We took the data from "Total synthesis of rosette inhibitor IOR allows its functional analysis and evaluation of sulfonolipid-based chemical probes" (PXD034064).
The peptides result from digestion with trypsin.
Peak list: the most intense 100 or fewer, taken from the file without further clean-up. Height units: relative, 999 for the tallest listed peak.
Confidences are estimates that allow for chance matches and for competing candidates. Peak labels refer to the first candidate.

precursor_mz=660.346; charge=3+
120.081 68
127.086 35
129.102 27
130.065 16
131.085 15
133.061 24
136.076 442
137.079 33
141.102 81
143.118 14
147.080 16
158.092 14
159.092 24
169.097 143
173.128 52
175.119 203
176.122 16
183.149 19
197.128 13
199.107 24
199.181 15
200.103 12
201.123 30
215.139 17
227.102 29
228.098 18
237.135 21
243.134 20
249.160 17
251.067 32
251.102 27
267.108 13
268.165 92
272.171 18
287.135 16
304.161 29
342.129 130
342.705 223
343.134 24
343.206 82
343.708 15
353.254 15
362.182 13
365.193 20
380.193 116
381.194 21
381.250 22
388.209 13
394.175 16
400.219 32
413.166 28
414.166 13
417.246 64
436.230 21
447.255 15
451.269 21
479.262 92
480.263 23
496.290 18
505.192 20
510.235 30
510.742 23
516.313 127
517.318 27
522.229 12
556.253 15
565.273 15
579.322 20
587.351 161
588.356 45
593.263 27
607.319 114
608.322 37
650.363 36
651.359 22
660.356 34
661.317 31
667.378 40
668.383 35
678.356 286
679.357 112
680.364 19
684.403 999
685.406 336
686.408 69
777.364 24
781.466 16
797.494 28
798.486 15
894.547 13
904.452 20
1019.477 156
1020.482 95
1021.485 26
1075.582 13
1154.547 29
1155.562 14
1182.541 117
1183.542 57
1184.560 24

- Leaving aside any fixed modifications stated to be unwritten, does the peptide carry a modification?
  No.

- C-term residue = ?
  R, arginine.

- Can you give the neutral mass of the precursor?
  1978.016 Da, i.e. (m/z − 1.00728) × 3.

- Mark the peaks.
    684.403 y6
  136.076 imm(Y)
  685.406 y6 isotope
  678.356 b6
  342.705 y6++
  175.119 y1
  587.351 y5
  1019.477 b9
  169.097 int(AP)
  342.129 int(PED)
  516.313 y4
  1182.541 b10
  380.193 b3
  607.319 b5
  679.357 b6 isotope
  1020.482 b9 isotope
  268.165 int(PAV)
  479.262 b4
  343.206 y6++ isotope
  141.102 int(AP-CO)
  686.408 y6 2nd isotope
  417.246 y3
  1183.542 b10 isotope
  588.356 y5 isotope
  667.378 y6-NH3
  608.322 b5 isotope
  650.363 a6
  668.383 y6-NH3 isotope
  137.079 imm(Y) isotope
  400.219 y3-NH3
  1154.547 a10
  304.161 y2
  227.102 int(PE)
  797.494 y7
  413.166 int(APED)
  517.318 y4 isotope
  1021.485 b9 2nd isotope
  199.107 int(PE-CO)
  343.134 int(PED) isotope
  480.263 b4 isotope
  381.250 int(IPAV)
  237.135 int(HV)
  451.269 a4
  436.230 int(HVQA)
  381.194 b3 isotope
  505.192 int(PEDY)
  365.193 int(HVQ)
  904.452 b8
  579.322 a5
  243.134 b2
  680.364 b6 2nd isotope
  215.139 a2
  287.135 y2-NH3
  176.122 y1 isotope
  343.708 y6++ 2nd isotope
  158.092 y1-NH3
  267.108 int(EH)
  414.166 int(APED) isotope
  388.209 b7++
  362.182 b3-H2O
  1075.582 y9
  200.103 int(QA)

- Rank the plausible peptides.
  1. LEHVQAPEDYIPAVLER - confident

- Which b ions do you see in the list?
  b2, b3, b4, b5, b6, b7, b8, b9 and b10.

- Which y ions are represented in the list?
  y1, y2, y3, y4, y5, y6, y7 and y9.